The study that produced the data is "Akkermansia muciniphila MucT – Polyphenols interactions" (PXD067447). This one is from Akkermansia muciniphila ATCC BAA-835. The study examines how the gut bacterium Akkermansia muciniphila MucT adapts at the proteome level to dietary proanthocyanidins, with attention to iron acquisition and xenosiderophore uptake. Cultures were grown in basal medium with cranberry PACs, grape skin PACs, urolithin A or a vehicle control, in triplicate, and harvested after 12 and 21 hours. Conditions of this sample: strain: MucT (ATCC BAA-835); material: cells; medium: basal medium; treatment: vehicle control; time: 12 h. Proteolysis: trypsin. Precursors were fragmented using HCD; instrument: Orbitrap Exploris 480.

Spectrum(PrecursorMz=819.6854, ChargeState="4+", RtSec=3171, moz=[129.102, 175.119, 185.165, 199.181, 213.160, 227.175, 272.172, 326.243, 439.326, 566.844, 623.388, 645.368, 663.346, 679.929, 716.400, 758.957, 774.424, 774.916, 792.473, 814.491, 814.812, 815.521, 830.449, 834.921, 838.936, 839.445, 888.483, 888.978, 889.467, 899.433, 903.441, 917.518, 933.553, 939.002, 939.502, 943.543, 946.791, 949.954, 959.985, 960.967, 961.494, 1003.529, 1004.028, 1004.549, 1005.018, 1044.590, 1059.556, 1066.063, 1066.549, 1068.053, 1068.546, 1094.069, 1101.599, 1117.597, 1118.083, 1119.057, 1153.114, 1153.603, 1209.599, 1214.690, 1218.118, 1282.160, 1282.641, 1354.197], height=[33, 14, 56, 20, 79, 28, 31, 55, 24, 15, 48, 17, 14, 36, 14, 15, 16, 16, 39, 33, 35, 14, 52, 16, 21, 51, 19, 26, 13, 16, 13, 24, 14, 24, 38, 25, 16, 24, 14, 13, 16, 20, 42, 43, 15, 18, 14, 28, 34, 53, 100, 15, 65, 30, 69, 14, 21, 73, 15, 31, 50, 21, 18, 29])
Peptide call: VIILMGSGAEAVEETVEAMMTRENAKVGVLK
Reliability: high
Modifications: none | Calculated mass: 3274.6975 Da | Error: +4.6 ppm | Explained intensity: 35% | Bond coverage: 12 of 30 | Source protein: Pyruvate flavodoxin/ferredoxin oxidoreductase domain protein (Amuc_0799, B2UQ98) | Residues: 276-306 | Taxon: Akkermansia muciniphila | Measured neutral mass: 3274.712 Da
Fragment annotation:
- y1-H2O, 129.102
- a2, 185.165
- b2, 213.160
- b3, 326.243
- b4, 439.326
- y14++, 774.424
- y15++, 838.936
- y16++, 888.483
- y16++ 13C, 888.978
- y17++, 939.002
- y17++ 13C, 939.502
- y18++, 1003.529
- y18++ 13C, 1004.028
- y30+++, 1059.556
- y19++, 1068.053
- y19++ 13C, 1068.546
- y20++, 1117.597
- y21++, 1153.114